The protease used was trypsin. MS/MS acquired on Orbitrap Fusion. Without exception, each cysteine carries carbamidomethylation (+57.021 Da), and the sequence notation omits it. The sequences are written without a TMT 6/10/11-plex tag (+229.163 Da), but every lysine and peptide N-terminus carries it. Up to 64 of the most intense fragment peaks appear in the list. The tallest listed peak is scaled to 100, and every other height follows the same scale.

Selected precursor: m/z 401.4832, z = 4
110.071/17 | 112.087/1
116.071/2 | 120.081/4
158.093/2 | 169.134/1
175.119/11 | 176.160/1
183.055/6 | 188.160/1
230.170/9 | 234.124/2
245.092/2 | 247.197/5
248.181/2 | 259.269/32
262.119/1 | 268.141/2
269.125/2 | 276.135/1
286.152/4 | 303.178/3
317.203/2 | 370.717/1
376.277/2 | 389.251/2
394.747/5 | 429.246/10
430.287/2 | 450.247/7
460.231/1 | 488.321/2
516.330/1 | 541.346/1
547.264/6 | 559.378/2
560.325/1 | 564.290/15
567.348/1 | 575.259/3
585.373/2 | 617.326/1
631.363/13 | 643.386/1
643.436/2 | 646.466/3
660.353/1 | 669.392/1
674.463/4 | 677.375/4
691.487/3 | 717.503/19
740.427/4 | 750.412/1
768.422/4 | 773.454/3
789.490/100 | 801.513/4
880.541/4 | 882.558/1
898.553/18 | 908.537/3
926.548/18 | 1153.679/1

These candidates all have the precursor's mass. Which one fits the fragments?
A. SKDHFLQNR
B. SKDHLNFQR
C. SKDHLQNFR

B
Counting the matched b and y ions gives 6 for A, 10 for B and 7 for C.

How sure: confident, 99%
Annotated peaks: b3 = 789.490; b4 = 926.548; a4 = 898.553; H immonium = 110.071; y4 = 564.290; y1 = 175.119; intact tag = 230.170; y3 = 450.247; y4-17 = 547.264; F immonium = 120.081; y2-17 = 286.152; y5 = 677.375; b2 = 674.463; a2 = 646.466; b4-18 = 908.537; y2 = 303.178; internal NF-28 = 234.124; y1-17 = 158.093; b1 = 317.203; y5-17 = 660.353; internal FQ = 276.135; R-17 immonium = 112.087; internal NF = 262.119; b6 = 1153.679